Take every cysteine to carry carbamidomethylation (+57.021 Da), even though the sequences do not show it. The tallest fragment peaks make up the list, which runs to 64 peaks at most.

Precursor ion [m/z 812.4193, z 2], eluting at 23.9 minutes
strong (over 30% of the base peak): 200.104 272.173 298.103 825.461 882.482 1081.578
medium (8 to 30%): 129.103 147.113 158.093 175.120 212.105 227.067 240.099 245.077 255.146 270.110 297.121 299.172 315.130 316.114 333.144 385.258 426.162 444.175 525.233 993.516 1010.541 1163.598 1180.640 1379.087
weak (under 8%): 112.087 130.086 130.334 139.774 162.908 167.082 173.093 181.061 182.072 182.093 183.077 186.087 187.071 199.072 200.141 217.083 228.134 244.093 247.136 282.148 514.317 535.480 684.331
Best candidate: EDAQVAQGPSQQIPR
Assignment confidence: 99%
Modifications: none
Calculated mass: 1622.8012 Da
Matched intensity: 76%
Cleavages seen: 10 of 14
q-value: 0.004
Stretches of unproven order: E1-D2, P9-Q12
Peaks accounted for: y(8) = 882.482 | y(10) = 1081.578 | y(2) = 272.173 | y(7) = 825.461 | int AQ = 200.104 | b(3)-H2O = 298.103 | y(9) = 1010.541 | y(11) = 1180.640 | int DAQ = 315.130 | b(4)-H2O = 426.162 | b(4) = 444.175 | b(5)-H2O = 525.233 | y(1) = 175.120 | y(9)-NH3 = 993.516 | b(2) = 245.077 | b(3) = 316.114 | int AQV = 299.172 | y(2)-NH3 = 255.146 | b(2)-H2O = 227.067 | y(3) = 385.258 | y(1)-NH3 = 158.093 | int QG = 186.087 | int QV-CO = 200.141 | int QV = 228.134 | int DA = 187.071 | a(2) = 217.083 | imm(R-NH3) = 112.087

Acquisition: Species in the dataset: Rattus norvegicus and Cavia porcellus. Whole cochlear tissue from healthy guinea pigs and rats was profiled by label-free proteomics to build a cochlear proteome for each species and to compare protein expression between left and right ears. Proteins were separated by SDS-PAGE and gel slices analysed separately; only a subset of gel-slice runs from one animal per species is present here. Proteins were cut into peptides with trypsin. The spectra come from Q Exactive, and fragmentation was by HCD.